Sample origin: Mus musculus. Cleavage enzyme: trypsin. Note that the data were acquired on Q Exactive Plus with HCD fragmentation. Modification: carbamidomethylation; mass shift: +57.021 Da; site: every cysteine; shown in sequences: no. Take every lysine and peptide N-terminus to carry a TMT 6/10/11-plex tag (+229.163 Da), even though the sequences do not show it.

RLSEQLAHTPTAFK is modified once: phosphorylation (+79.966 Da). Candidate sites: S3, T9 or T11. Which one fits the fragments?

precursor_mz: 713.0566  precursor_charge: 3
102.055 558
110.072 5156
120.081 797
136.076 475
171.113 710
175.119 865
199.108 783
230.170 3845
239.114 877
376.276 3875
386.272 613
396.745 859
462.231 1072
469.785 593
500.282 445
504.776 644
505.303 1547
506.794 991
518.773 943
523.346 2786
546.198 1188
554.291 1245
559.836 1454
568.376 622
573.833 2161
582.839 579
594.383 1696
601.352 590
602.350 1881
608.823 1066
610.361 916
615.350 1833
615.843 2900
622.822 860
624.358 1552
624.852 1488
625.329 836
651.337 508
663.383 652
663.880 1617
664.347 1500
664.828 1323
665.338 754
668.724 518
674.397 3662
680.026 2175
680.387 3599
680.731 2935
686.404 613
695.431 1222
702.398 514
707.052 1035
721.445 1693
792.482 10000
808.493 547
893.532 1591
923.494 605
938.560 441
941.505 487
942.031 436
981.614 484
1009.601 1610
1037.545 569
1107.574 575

It is S3, and not T9, that fits b5++ at 462.231, b7++ at 554.291 and y6 at 893.532. Supporting ion data: b7++ at 554.291, y5 at 792.482 and y6 at 893.532. Fit: S3, not T11. The residue carrying it is S3: RLS[+79.9663]EQLAHTPTAFK.

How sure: 0.99
Fragment assignments: 102.06 is E immonium | 110.07 is H immonium | 120.08 is F immonium | 171.11 is internal TP-CO | 199.11 is internal TP | 230.17 is cleaved tag | 239.11 is internal HT | 376.28 is y1 | 386.27 is b1 | 396.75 is y5++ | 462.23 is b5++ | 469.79 is b6-H3PO4++ | 505.30 is b7-H3PO4++ | 506.79 is y7-H2O++ | 518.77 is b6++ | 523.35 is y2 | 554.29 is b7++ | 568.38 is b3-H3PO4 | 573.83 is b8-H3PO4++ | 594.38 is y3 | 622.82 is b8++ | 624.36 is b9-H3PO4++ | 664.83 is b9-NH3++ | 695.43 is y4 | 707.05 is precursor-H2O+++ | 792.48 is y5 | 893.53 is y6 | 938.56 is b6-H3PO4 | 1009.60 is b7-H3PO4 | 1107.57 is b7